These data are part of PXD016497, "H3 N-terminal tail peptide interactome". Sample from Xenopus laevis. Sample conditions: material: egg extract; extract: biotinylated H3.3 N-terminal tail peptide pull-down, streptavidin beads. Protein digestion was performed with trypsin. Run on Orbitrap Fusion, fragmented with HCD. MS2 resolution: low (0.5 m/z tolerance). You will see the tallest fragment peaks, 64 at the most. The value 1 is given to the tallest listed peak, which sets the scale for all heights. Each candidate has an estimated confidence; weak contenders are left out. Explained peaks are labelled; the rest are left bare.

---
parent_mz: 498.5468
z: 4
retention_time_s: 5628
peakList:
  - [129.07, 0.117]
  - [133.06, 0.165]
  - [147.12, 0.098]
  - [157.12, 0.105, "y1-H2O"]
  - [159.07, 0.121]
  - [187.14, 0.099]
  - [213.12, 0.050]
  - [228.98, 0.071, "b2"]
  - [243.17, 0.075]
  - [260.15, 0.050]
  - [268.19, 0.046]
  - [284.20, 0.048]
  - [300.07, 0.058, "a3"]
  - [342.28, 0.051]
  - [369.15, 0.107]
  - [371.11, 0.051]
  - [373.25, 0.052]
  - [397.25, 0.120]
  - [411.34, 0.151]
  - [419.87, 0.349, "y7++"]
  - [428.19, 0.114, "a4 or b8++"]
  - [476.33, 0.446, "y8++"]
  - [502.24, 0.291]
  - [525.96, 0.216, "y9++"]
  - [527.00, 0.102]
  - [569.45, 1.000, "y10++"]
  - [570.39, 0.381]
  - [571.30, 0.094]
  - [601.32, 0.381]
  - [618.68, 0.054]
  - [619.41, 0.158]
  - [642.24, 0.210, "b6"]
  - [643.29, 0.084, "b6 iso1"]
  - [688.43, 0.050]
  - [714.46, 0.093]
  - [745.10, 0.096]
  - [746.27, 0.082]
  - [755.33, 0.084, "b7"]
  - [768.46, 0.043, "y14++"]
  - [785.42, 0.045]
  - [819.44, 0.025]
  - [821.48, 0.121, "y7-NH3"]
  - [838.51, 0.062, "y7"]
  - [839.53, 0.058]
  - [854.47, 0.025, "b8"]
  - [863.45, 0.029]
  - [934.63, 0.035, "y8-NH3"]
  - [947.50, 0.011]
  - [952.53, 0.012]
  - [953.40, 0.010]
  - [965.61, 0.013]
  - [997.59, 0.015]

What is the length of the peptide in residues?
It has 18 residues.

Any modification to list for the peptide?
Yes (acetylation on the N-terminus).

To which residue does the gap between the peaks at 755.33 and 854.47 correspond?
The gap is 99.14, which matches valine (V), residue mass 99.07.

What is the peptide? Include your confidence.
  (ac)-ADVKDALVSVLPTIRVPR [confident]

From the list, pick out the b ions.
b2, b6, b7 and b8.

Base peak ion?
m/z 569.45: y10++, the last 10 residues (SVLPTIRVPR), charge 2+.

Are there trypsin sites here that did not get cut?
The peptide has 2, after K4 and R15.

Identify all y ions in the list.
y7, y8, y9, y10 and y14.